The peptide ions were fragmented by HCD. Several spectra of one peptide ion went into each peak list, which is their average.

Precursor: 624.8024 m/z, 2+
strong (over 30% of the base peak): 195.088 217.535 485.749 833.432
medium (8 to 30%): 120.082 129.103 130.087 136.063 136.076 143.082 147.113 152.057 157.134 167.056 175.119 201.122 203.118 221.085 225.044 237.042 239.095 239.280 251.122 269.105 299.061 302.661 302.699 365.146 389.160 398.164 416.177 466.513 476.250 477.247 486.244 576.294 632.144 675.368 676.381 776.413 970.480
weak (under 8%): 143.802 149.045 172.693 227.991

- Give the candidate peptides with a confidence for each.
  FMHGTVAVC(+57.02)AR
Conf.: 99%

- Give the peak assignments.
  * 175.119 = y1
* 576.294 = y5
* 675.368 = y6
* 776.413 = y7
* 833.432 = y8
* 970.480 = y9
* 485.749 = y9(2+)
* 416.177 = b3
* 389.160 = y3-NH3
* 398.164 = b3-H2O
* 251.122 = a2
* 120.082 = imm. F
* 486.244 = y9(2+) M+1
* 676.381 = y6 M+1

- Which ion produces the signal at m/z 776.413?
  The ion y7 gives the peak at m/z 776.413; it corresponds to the last 7 residues (TVAVCAR), charge 1+.

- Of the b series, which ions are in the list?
  b3.

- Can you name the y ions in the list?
  y1, y5, y6, y7, y8 and y9.